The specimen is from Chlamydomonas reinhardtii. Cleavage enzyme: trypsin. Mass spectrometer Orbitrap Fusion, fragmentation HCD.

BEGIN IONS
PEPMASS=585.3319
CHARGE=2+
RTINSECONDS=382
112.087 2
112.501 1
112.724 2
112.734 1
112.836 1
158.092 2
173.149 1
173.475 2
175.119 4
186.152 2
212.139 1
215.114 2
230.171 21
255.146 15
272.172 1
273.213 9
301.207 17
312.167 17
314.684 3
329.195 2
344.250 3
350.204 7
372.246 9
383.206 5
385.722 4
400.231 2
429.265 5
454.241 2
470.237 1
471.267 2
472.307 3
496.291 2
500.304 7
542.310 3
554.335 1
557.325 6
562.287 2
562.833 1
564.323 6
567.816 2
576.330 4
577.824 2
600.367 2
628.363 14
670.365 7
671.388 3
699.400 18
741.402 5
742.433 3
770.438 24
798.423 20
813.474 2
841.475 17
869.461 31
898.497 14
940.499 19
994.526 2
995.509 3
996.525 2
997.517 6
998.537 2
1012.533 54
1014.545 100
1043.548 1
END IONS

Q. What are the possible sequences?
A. (+229.16)-AAGAGAAAAGPR
Match confidence: 99%
Also possible: none

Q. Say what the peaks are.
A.
869.461: y11
770.438: b8
230.171: cleaved tag
798.423: y10
699.400: b7
841.475: b9
301.207: b1
312.167: y3-NH3
255.146: y2-NH3
628.363: b6
898.497: b10
372.246: b2
273.213: a1
670.365: y8
500.304: b4
557.325: b5
383.206: y4-NH3
429.265: b3
741.402: y9
576.330: prec-H2O++
175.119: y1
344.250: a2
542.310: y6
472.307: a4
329.195: y3
400.231: y4
454.241: y5-NH3
600.367: a6
471.267: y5
813.474: a9
112.087: imm R-NH3
158.092: y1-NH3
272.172: y2

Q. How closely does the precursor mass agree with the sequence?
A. The calculated m/z equals 585.3331; accordingly, the error equals -2.0 ppm.

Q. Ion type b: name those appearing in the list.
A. b1, b2, b3, b4, b5, b6, b7, b8, b9 and b10.